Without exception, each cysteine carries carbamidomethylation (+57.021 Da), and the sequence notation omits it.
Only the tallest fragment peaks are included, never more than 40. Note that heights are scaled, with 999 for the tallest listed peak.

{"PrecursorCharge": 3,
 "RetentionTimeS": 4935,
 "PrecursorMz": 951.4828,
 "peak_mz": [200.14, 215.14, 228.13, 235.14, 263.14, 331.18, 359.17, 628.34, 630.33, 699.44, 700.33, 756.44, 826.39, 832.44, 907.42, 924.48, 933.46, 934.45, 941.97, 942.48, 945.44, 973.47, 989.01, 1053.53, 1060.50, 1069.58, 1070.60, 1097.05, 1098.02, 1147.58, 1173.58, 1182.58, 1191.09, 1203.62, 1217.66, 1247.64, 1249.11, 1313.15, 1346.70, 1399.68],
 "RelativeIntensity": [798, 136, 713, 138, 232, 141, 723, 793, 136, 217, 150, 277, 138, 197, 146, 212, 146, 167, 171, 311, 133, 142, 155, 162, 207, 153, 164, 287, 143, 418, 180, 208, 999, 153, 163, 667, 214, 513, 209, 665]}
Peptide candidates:
1) NLMLSTSEEMIEKEFNSIKPGAVER (good)
Modifications: none | Monoisotopic mass: 2851.4096 Da | Precursor mass error: +6.0 ppm | Intensity explained: 64% | Measured neutral mass: 2851.427 Da | Stretches of unproven order: N1-L2, M10-K13, N16-I18, P20-R25
Fragment ions: {"a2": 200.14, "b2": 228.13, "a3": 331.18, "b3": 359.17, "y6": 628.34, "y7": 756.44, "y16 2+": 924.48, "y17 2+": 989.01, "y18 2+": 1053.53, "y10": 1070.60, "y19 2+": 1097.05, "y20 2+": 1147.58, "y21-NH3 2+": 1182.58, "y21 2+": 1191.09, "y11": 1217.66, "y22 2+": 1247.64, "y23 2+": 1313.15, "y12": 1346.70}
Another precursor seems to contribute: YVLEPEISFTADSSFAK [z=2] - b2 263.14, y8 826.39, y9 973.47, y10 1060.50, y11 1173.58, y13 1399.68

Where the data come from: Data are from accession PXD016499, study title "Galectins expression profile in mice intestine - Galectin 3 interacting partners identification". The sample was taken from Mus musculus. Sample conditions: strain: C57BL/6; material: jejunum enterocytes. Enzyme: trypsin. Method used for fragmentation: HCD.